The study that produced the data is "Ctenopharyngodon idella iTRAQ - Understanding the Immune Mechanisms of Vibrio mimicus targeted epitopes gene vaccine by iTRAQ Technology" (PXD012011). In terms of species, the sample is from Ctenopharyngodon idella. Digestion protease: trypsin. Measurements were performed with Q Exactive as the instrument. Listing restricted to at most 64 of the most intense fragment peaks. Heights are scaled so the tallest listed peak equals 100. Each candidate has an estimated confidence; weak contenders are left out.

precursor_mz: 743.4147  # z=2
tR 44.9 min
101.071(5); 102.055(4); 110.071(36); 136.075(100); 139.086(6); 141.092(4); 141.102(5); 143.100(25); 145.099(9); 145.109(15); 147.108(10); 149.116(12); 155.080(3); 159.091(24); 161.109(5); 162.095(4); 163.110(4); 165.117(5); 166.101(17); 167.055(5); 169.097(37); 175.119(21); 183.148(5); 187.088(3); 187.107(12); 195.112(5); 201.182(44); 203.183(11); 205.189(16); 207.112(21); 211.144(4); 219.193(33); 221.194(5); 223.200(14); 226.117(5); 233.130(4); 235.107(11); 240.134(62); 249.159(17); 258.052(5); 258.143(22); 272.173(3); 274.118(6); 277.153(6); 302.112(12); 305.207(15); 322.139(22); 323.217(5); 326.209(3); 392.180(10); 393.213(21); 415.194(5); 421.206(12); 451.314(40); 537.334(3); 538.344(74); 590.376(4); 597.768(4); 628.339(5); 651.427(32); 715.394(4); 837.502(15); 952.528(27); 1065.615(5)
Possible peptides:
1. VSAYIDWISK[+304.2054]	99%
PTMs: an iTRAQ 8-plex tag on K10
Precursor error: -2.2 ppm
Explained intensity: 59%
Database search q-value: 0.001
Source protein: pancreatic elastase II (Ela1, B2ZA48)
Location: 252-261
Organism: Ctenopharyngodon idella
Precursor neutral mass: 1484.815 Da
Fragment matches: 451.314 (y1); 538.344 (y2); 651.427 (y3); 837.502 (y4); 952.528 (y5); 1065.615 (y6); 187.107 (b2); 258.143 (b3); 421.206 (b4); 169.097 (b2-H2O); 240.134 (b3-H2O); 207.112 (internal AY-CO); 235.107 (internal AY); 249.159 (internal YI-CO); 274.118 (internal DW-CO); 277.153 (internal YI); 302.112 (internal DW); 322.139 (internal SAY); 392.180 (internal YID); 415.194 (internal IDW); 136.075 (imm Y); 159.091 (imm W); 305.207 (cleaved tag)